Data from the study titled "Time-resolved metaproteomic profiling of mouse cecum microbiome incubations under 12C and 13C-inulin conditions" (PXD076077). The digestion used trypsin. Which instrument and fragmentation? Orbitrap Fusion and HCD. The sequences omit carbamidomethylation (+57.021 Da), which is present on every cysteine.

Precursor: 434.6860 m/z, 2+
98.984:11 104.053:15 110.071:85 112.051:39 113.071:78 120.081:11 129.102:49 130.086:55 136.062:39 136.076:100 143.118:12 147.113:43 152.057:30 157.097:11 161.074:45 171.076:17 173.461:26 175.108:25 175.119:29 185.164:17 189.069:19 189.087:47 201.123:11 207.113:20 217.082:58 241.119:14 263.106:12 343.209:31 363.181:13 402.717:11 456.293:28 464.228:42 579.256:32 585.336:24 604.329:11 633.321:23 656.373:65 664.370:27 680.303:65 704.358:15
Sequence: GMTDTMGR
Confidence in the match: 0.99
Elemental formula: C32H57N11O13S2 | Theoretical neutral mass: 867.3579 Da | Mass error: -0.5 ppm | Explained intensity: 20% | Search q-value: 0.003 | Termini: one end was not made by the enzyme | Order taken from the database: G1-M2, M6-G7
What each peak is:
175.119 y1
363.181 y3
464.228 y4
579.256 y5
680.303 y6
189.069 b2
161.074 a2
104.053 imm. M